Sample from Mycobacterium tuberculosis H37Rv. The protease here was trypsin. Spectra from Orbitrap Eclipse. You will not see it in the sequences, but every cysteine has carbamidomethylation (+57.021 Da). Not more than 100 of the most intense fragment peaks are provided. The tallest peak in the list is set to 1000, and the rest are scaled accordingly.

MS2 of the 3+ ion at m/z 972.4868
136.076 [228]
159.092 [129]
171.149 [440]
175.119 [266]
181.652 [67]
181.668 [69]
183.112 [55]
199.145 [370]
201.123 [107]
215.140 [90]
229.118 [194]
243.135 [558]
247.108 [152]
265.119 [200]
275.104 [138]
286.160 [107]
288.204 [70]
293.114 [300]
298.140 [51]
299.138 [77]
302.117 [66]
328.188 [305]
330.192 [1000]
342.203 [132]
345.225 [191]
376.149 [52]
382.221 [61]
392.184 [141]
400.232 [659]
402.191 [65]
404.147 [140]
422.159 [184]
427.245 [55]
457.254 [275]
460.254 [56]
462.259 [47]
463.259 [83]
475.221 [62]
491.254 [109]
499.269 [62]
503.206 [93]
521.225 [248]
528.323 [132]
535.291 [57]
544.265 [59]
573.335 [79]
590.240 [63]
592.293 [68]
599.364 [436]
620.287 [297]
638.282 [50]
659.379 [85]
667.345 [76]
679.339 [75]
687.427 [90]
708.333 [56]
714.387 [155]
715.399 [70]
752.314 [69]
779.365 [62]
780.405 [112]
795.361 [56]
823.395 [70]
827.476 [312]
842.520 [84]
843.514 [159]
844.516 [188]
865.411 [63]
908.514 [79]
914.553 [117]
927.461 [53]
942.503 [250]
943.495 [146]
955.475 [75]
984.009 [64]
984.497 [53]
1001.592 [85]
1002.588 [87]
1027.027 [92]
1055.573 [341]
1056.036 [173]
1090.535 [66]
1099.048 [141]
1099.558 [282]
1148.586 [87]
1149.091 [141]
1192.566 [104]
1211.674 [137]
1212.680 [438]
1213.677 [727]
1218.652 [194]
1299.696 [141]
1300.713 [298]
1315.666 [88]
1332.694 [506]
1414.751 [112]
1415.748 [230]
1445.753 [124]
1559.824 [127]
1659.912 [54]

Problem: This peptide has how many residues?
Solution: Residues: 26.

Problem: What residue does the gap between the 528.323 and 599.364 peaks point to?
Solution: The match is alanine (A): gap 71.041, residue mass 71.037.

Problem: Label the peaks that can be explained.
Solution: y1 +R = 175.119, y3 +PQ = 400.232, y4 +K = 528.323, y5 +A = 599.364, y6 +D = 714.387, y7 +L = 827.476, y8 +D = 942.503, y10 +YL = 1218.652, y11 +N = 1332.694, y13 +NI = 1559.824, y18²⁺ = 1027.027, y20²⁺ +SG = 1099.048, y21²⁺ +V = 1148.586, b2 +VV = 199.145, b3 +E = 328.188, b4 +Y = 491.254, b5 +E = 620.287, y3-H2O = 382.221, y11-NH3 = 1315.666, y20-NH3²⁺ = 1090.535, a2 = 171.149, a4 = 463.259, internal VEY = 392.184, internal EYE-H2O = 404.147, internal EYE = 422.159, internal VEYE = 521.225, immonium Y = 136.076, y20²⁺+i = 1099.558, y21²⁺+i = 1149.091

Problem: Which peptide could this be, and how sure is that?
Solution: VVEYEVSGSGSYVNINYLDLDAKPQR (prob. 99%)
Probable co-eluting peptide: LEVWDSPNSAGVIIDAVR (2+), giving b2 = 243.135, b3 = 342.203, y3 = 345.225, y4 = 460.254, y5 = 573.335, y12 = 1211.674